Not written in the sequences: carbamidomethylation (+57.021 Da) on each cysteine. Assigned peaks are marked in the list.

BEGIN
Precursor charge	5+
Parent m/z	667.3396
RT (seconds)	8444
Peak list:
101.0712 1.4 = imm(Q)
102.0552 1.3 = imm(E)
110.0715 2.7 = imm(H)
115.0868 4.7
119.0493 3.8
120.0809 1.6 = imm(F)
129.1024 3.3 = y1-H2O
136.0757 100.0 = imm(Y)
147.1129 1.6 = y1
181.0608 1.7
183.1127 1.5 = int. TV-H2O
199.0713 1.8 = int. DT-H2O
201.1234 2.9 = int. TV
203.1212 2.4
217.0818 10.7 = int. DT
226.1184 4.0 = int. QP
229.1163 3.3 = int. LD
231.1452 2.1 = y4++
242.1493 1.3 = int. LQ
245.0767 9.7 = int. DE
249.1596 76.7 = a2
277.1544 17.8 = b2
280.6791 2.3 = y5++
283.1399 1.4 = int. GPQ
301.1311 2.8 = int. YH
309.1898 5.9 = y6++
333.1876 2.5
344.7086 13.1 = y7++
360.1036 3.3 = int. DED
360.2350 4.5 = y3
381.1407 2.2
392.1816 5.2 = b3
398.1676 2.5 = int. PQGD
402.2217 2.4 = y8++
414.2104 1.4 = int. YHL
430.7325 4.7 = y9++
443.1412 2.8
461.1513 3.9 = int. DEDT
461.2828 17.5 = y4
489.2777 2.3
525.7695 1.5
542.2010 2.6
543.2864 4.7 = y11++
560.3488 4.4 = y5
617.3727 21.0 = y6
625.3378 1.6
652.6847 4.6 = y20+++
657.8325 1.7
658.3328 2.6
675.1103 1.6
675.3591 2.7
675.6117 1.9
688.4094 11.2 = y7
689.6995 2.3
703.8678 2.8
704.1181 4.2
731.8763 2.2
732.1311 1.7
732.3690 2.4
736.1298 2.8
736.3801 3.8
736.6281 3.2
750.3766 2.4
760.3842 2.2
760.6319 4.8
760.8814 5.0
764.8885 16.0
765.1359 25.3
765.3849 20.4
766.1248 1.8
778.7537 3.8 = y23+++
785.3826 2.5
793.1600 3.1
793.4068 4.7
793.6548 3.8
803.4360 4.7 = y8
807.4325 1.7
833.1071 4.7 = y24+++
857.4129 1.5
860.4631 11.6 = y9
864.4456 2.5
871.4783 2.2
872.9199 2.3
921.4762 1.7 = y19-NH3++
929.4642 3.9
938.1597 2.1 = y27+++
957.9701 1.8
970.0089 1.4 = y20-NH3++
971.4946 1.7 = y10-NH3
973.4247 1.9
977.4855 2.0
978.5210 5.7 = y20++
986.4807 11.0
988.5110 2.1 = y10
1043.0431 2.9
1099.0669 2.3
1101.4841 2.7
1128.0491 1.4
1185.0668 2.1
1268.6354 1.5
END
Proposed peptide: YLDEDTVYHLQPSGRFVIGGPQGDAGVTGRK (99%)
Modified residues: none; Monoisotopic mass: 3331.6586 Da; Precursor error: +0.9 ppm; Explained intensity: 67%; Backbone bonds with an ion: 16 of 30; Protein: S-adenosylmethionine synthase isoform type-1 (MAT1A, Q00266); Location: 235-265; Observed mass: 3331.662 Da; Residues whose order the peaks leave open: Y1-L2, D5-V7, H9-Q11, P12-G20, G29-R30

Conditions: Species sampled: Homo sapiens. The proteins underwent trypsin digestion. Fragmentation method: HCD.